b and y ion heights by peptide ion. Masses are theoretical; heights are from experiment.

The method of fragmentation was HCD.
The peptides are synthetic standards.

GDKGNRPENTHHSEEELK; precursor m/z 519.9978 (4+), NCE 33
592.947 ... 1.00 "y15+++"
606.598 ... 0.69 "b16+++"
436.211 ... 0.66 "y7++"
734.357 ... 0.60 "y6"
260.197 ... 0.58 "y2"
603.784 ... 0.55 "b11++"
147.113 ... 0.51 "y1"
563.584 ... 0.40 "b15+++"
635.645 ... 0.38 "y16+++"
909.393 ... 0.38 "b16++"
871.416 ... 0.18 "y7"
844.872 ... 0.15 "b15++"
647.325 ... 0.11 "y5"
477.556 ... 0.10 "b13+++"
173.056 ... 0.10 "b2"
427.709 ... 0.10 "b8++"
518.282 ... 0.09 "y4"
672.314 ... 0.09 "b12++"
520.570 ... 0.08 "b14+++"
535.255 ... 0.07 "b10++"
644.293 ... 0.07 "b17+++"
1069.502 ... 0.06 "b10"
573.940 ... 0.06 "y14+++"
780.351 ... 0.06 "b14++"
448.545 ... 0.06 "b12+++"
1206.561 ... 0.06 "b11"
389.239 ... 0.05 "y3"
715.830 ... 0.05 "b13++"
504.741 ... 0.05 "y8++"
314.662 ... 0.05 "b6++"
555.265 ... 0.04 "y9++"
854.411 ... 0.04 "b8"
472.215 ... 0.03 "b5"
402.859 ... 0.02 "b11+++"
358.172 ... 0.02 "b4"
484.731 ... 0.02 "b9++"

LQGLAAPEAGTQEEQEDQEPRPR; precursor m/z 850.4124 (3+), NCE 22
998.454 ... 1.00 "y17++"
1154.544 ... 0.84 "y21++"
1154.555 ... 0.84 "y9"
1069.491 ... 0.60 "y19++"
242.150 ... 0.50 "b2"
1033.972 ... 0.43 "y18++"
299.171 ... 0.24 "b3"
554.330 ... 0.16 "b6"
412.255 ... 0.16 "b4"
483.293 ... 0.11 "b5"
1126.033 ... 0.07 "y20++"
849.888 ... 0.04 "y14++"
782.427 ... 0.04 "y6"
885.406 ... 0.03 "y15++"
391.717 ... 0.03 "y6++"
263.166 ... 0.02 "y4++"
525.326 ... 0.02 "y4"
949.927 ... 0.01 "y16++"
1218.573 ... 0.01 "y22++"
175.119 ... 0.01 "y1"

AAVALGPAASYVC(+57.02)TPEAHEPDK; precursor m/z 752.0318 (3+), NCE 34
242.150 ... 1.00 "b3"
922.427 ... 0.51 "y8"
313.187 ... 0.48 "b4"
359.193 ... 0.48 "y3"
147.113 ... 0.36 "y1"
1183.505 ... 0.31 "y10"
1282.573 ... 0.24 "y11"
143.081 ... 0.24 "b2"
1023.474 ... 0.18 "y9"
696.331 ... 0.16 "y6"
1532.669 ... 0.15 "y13"
488.235 ... 0.15 "y4"
625.294 ... 0.14 "y5"
886.401 ... 0.13 "y16++"
1445.637 ... 0.10 "y12"
313.151 ... 0.09 "y5++"
512.241 ... 0.08 "y9++"
262.140 ... 0.08 "y2"
1603.706 ... 0.08 "y14"
413.190 ... 0.06 "y7++"

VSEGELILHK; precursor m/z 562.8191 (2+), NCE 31
513.285 ... 1.00 "y9++"
809.488 ... 0.84 "y7"
1025.563 ... 0.83 "y9"
187.108 ... 0.70 "b2"
938.531 ... 0.69 "y8"
397.256 ... 0.49 "y3"
284.172 ... 0.47 "y2"
147.113 ... 0.45 "y1"
469.769 ... 0.31 "y8++"
623.424 ... 0.28 "y5"
510.340 ... 0.25 "y4"
405.248 ... 0.10 "y7++"
752.466 ... 0.09 "y6"
615.298 ... 0.05 "b6"
502.214 ... 0.05 "b5"
373.172 ... 0.04 "b4"
728.383 ... 0.04 "b7"
316.150 ... 0.04 "b3"

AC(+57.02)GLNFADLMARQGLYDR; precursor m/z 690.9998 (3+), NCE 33
920.462 ... 1.00 "y16++"
835.409 ... 0.70 "y14++"
611.822 ... 0.41 "y10++"
704.854 ... 0.38 "y12++"
778.388 ... 0.33 "y13++"
175.119 ... 0.23 "y1"
289.096 ... 0.21 "b3"
891.951 ... 0.17 "y15++"
232.075 ... 0.17 "b2"
669.335 ... 0.14 "y11++"
555.280 ... 0.04 "y9++"
751.373 ... 0.04 "y6"
489.759 ... 0.03 "y8++"
1000.477 ... 0.03 "y17++"
660.813 ... 0.02 "b12++"
453.209 ... 0.01 "y3"
454.241 ... 0.01 "y7++"
402.181 ... 0.01 "b4"
734.329 ... 0.01 "b7"
312.161 ... 0.01 "y5++"

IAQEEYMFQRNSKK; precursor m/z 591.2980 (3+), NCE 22
794.383 ... 1.00 "y12++"
829.901 ... 0.67 "y13++"
730.354 ... 0.46 "y11++"
185.128 ... 0.26 "b2"
665.832 ... 0.14 "y10++"
601.311 ... 0.08 "y9++"
313.187 ... 0.08 "b3"
147.113 ... 0.03 "y1"
442.230 ... 0.03 "b4"
519.779 ... 0.02 "y8++"
813.391 ... 0.02 "b13++"
454.259 ... 0.02 "y7++"
571.272 ... 0.01 "b5"
648.806 ... 0.01 "b10++"

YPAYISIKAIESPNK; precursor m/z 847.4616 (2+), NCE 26
765.930 ... 1.00 "y14++"
1086.615 ... 0.67 "y10"
445.241 ... 0.55 "y4"
332.160 ... 0.41 "b3"
1199.699 ... 0.35 "y11"
358.208 ... 0.32 "y3"
495.224 ... 0.31 "b4"
886.499 ... 0.28 "y8"
758.404 ... 0.25 "y7"
608.308 ... 0.24 "b5"
717.404 ... 0.24 "y13++"
1249.683 ... 0.21 "b11"
574.283 ... 0.20 "y5"
1433.800 ... 0.20 "y13"
1362.763 ... 0.18 "y12"
261.123 ... 0.18 "b2"
681.885 ... 0.15 "y12++"
1120.640 ... 0.12 "b10"
1336.715 ... 0.11 "b12"
999.583 ... 0.11 "y9"
687.367 ... 0.11 "y6"
147.113 ... 0.10 "y1"
808.424 ... 0.09 "b7"
936.519 ... 0.09 "b8"
1007.556 ... 0.07 "b9"
695.340 ... 0.07 "b6"
600.353 ... 0.05 "y11++"
774.409 ... 0.05 "b14++"
261.156 ... 0.04 "y2"

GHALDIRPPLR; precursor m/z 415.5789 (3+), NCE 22
376.250 ... 1.00 "y6++"
525.825 ... 0.32 "y9++"
494.236 ... 0.27 "b5"
195.088 ... 0.12 "b2"
490.306 ... 0.05 "y8++"
266.125 ... 0.04 "b3"
482.309 ... 0.03 "y4"
175.119 ... 0.01 "y1"
379.209 ... 0.01 "b4"
382.214 ... 0.01 "b7++"
433.764 ... 0.01 "y7++"
535.809 ... 0.01 "b10++"
241.658 ... 0.01 "y4++"
319.708 ... 0.01 "y5++"
430.741 ... 0.01 "b8++"
479.267 ... 0.01 "b9++"
607.320 ... 0.01 "b6"
594.354 ... 0.01 "y10++"
385.256 ... 0.01 "y3"

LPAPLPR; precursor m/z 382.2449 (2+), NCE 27
325.703 ... 1.00 "y6++"
482.309 ... 0.82 "y4"
553.346 ... 0.41 "y5"
650.398 ... 0.26 "y6"
241.658 ... 0.24 "y4++"
211.144 ... 0.19 "b2"
282.181 ... 0.09 "b3"
277.176 ... 0.05 "y5++"
175.119 ... 0.04 "y1"
272.172 ... 0.03 "y2"
385.256 ... 0.03 "y3"
379.234 ... 0.01 "b4"